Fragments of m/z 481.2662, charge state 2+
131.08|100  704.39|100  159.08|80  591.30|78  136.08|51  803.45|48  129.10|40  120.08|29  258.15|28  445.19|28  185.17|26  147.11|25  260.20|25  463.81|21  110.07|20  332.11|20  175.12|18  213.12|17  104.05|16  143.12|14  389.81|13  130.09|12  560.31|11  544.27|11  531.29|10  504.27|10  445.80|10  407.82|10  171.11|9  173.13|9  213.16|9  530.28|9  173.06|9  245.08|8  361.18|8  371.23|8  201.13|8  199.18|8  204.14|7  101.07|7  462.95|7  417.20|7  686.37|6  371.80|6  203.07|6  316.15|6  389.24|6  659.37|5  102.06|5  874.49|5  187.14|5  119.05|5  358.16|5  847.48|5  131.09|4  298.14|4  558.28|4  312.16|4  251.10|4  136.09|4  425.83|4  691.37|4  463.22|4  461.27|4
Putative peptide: SAVLSDEIK, probability 0.99
PTMs: none
Molecular formula: C41H72N10O16
Error: +5.3 ppm
Bonds covered: 8 of 8
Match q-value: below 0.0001
Protein match: UPF0744 protein YSC83 (YSC83, P32792)
Location: 24-32
Protein's organism: Saccharomyces cerevisiae
Order taken from the database: none
Fragment matches: y1 147.11 | y2 260.20 | y3 389.24 | y4 504.27 | y5 591.30 | y6 704.39 | y7 803.45 | y8 874.49 | b2 159.08 | b3 258.15 | b4 371.23 | y1-H2O 129.10 | y1-NH3 130.09 | y6-H2O 686.37 | a2 131.08 | internal AV-CO 143.12 | internal AV 171.11 | internal LS-CO 173.13 | internal VL-CO 185.17 | internal LS 201.13 | internal SD 203.07 | internal VL 213.16 | internal DE 245.08 | internal LSD-H2O 298.14 | internal LSD 316.15 | internal SDE 332.11 | internal DEI 358.16 | internal LSDE 445.19 | imm E 102.06

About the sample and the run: The sample was taken from Saccharomyces cerevisiae. Sample conditions: material: mitochondria; genotype: wild type; method: Orbitrap Exploris 480, DDA positive mode. Proteins were subjected to digestion with trypsin. Peptides were fragmented with HCD.